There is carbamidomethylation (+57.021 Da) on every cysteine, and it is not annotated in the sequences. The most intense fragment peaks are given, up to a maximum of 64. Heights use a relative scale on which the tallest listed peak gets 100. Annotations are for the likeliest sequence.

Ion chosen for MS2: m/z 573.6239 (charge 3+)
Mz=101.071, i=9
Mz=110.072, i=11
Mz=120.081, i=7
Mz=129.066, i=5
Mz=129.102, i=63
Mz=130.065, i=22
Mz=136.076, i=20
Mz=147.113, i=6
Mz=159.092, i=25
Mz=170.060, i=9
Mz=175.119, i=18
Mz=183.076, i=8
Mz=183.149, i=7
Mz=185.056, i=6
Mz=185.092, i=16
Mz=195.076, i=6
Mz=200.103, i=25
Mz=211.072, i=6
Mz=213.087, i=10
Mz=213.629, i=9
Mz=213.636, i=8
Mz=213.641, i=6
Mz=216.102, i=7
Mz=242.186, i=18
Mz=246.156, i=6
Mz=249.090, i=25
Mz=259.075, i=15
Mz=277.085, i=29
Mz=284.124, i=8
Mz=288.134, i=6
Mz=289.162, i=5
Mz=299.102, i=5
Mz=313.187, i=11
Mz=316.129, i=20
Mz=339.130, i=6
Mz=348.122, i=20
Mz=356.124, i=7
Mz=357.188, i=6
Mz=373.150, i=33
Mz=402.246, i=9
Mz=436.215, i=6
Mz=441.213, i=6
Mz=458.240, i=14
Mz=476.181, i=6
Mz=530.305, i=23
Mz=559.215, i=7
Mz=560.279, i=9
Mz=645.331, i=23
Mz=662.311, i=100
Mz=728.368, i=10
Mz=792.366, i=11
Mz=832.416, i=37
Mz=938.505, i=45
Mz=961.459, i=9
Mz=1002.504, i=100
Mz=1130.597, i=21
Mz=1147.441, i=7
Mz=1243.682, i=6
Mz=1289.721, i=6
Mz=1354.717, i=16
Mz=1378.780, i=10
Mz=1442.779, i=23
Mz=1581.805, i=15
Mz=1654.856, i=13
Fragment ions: 175.119 y1, 289.162 y2, 402.246 y3, 530.305 y4, 645.331 y5, 792.366 y6, 1002.504 y8, 1130.597 y9, 1243.682 y10, 1442.779 y12, 277.085 b2, 348.122 b3, 476.181 b4, 728.368 y6-CH4SO, 938.505 y8-CH4SO, 1354.717 y11-NH3, 1378.780 y12-CH4SO, 213.087 b2-CH4SO, 259.075 b2-H2O, 284.124 b3-CH4SO, 249.090 a2, 313.187 int AQL, 101.071 Imm-Q
Candidate peptides:
1) M[Oxidation]EAQLKPLM[Oxidation]DQLNR, almost certain
Mods: oxidation on M1 and oxidation on M9
Calculated mass: 1717.8491 Da
Intensity explained: 43%
Backbone bonds with an ion: 11 of 13
Observed mass: 1717.850 Da
Residues the ladder does not order: M1-E2, P7-L8

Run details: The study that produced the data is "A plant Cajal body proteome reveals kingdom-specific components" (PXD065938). Sample: Nicotiana benthamiana. Experimental condition: material: leaf; extract: streptavidin-enriched biotinylated proteins; treatment: biotin labelling; method: Q Exactive HF, top7; pooled peak list. Cleavage enzyme: trypsin. Peaks come from MaxQuant's processed lists, in which most multiply charged fragments are given as 1+.